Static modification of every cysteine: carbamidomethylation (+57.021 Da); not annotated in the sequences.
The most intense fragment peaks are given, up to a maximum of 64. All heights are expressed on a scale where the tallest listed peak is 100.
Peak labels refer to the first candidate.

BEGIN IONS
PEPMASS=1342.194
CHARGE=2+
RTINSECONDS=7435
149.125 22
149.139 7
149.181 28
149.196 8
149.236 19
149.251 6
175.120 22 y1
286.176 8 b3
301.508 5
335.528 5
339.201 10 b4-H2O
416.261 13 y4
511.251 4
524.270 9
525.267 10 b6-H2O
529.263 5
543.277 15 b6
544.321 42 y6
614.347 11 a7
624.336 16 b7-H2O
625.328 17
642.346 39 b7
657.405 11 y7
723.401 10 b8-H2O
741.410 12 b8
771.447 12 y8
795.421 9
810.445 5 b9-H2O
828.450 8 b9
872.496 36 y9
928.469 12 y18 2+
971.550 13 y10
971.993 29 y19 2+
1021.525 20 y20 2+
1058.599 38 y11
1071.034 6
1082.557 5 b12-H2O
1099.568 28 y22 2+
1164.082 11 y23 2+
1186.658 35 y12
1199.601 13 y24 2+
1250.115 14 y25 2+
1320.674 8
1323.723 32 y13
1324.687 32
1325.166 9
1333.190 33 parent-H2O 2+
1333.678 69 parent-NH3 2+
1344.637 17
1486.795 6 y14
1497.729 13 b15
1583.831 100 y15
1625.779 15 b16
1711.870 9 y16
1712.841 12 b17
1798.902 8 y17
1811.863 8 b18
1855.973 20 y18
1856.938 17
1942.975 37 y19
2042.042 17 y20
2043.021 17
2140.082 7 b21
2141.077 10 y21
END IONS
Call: ALTAEGVVSGSQPYHQSVTNIGAGALR
Chance of being right: 99%
PTMs: none | Elemental formula: C115H187N35O39 | Calculated mass: 2682.3725 Da | Cleavages seen: 22 of 26 | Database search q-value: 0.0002 | Observed mass: 2682.373 Da

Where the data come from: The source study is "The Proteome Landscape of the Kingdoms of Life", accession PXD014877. Proteins were subjected to digestion with trypsin. Instrument: Q Exactive (fragmentation by HCD).